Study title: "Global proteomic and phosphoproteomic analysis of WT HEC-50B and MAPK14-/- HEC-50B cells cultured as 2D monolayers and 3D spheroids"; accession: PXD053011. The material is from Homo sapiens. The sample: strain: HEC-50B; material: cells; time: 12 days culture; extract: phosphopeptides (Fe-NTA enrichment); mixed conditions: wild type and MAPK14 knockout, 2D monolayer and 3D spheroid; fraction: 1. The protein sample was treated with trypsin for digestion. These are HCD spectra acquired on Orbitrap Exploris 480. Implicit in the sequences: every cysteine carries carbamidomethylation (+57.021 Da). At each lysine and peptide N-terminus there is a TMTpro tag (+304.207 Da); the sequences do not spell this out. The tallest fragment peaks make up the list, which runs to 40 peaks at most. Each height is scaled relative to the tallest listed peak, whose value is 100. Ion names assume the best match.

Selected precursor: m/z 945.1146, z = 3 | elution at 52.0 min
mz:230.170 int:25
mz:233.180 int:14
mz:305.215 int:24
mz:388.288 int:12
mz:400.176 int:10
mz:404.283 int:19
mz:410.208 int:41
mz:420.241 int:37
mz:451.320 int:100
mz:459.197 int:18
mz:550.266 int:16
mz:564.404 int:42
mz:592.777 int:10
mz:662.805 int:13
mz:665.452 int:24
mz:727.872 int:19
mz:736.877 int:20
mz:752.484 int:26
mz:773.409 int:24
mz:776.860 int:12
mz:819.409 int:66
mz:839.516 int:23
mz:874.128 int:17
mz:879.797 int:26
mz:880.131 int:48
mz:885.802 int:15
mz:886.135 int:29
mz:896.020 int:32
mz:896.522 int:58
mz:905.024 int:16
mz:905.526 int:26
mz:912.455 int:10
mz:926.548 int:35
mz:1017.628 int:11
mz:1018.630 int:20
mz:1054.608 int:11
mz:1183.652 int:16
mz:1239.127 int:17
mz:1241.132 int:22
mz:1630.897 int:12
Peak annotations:
intact tag: 305.215
b4-H3PO4 2+: 410.208
b1: 420.241
y1: 451.320
b4 2+: 459.197
y2: 564.404
b7 2+: 592.777
b9-H3PO4 2+: 662.805
y3: 665.452
y4: 752.484
b11-H3PO4 2+: 776.860
b4-H3PO4: 819.409
y5: 839.516
prec-H3PO4 3+: 912.455
y6: 926.548
y7: 1054.608
y8: 1183.652
First choice: DCRT[Phospho]PLGAS[Phospho]LDEQSSSTLK
Probability: 99%
Not ruled out: none in contention
Formula: C99[13C]14H193N27[15N]4O46P2S
Theoretical neutral mass: 2832.3263 Da
Explained intensity: 50%
Cleavages seen: 11 of 18
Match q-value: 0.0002
Species: Homo sapiens
Order not fixed by the main ion series: C2-T4, P5-G7, A8-D11